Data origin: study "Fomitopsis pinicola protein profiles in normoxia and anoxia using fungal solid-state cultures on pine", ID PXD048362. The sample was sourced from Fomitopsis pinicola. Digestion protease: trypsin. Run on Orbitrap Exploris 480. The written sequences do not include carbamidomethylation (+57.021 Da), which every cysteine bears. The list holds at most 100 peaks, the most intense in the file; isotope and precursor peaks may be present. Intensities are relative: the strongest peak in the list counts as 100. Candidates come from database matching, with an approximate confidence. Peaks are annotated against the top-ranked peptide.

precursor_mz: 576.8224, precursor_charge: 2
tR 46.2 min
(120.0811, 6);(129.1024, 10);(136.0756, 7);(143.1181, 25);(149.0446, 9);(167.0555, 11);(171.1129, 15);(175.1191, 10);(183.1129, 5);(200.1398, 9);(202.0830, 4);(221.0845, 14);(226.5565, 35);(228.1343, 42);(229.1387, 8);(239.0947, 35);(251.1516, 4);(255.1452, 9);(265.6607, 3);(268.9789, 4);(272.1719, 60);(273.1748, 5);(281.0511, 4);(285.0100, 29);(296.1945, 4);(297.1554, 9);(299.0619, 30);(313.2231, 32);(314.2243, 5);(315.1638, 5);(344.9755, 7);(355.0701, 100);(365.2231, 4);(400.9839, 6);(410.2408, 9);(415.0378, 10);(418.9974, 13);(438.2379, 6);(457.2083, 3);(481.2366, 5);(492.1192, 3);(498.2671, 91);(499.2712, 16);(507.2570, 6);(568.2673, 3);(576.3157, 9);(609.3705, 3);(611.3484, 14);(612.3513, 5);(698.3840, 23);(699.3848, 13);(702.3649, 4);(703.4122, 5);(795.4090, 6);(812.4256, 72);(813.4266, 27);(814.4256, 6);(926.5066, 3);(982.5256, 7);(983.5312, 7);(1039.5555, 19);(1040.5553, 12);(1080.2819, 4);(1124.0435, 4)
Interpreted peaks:
- a(2), 143.1181
- b(2), 171.1129
- y(1), 175.1191
- a(3), 200.1398
- int NS, 202.0830
- b(3), 228.1343
- b(3) iso1, 229.1387
- y(2)-NH3, 255.1452
- y(2), 272.1719
- y(2) iso1, 273.1748
- int INS-H2O, 297.1554
- int INS, 315.1638
- b(5)-NH3, 438.2379
- y(4)-NH3, 481.2366
- y(4), 498.2671
- y(4) iso1, 499.2712
- y(5), 611.3484
- y(5) iso1, 612.3513
- y(6), 698.3840
- y(6) iso1, 699.3848
- y(7), 812.4256
- y(7) iso1, 813.4266
- y(7) iso2, 814.4256
- y(9), 982.5256
- y(9) iso1, 983.5312
- y(10), 1039.5555
- y(10) iso1, 1040.5553
Putative IDs:
1. LGGINSIPEPR 99%
PTMs: none
Formula: C50H85N15O16
Calculated mass: 1151.6299 Da
Error: +0.3 ppm
Bonds covered: 9 of 10
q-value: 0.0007
Protein: Argonaute-like protein (FOMPIDRAFT_1023402, S8ECS4)
Neutral mass: 1151.630 Da
Residues the ladder does not order: P8-E9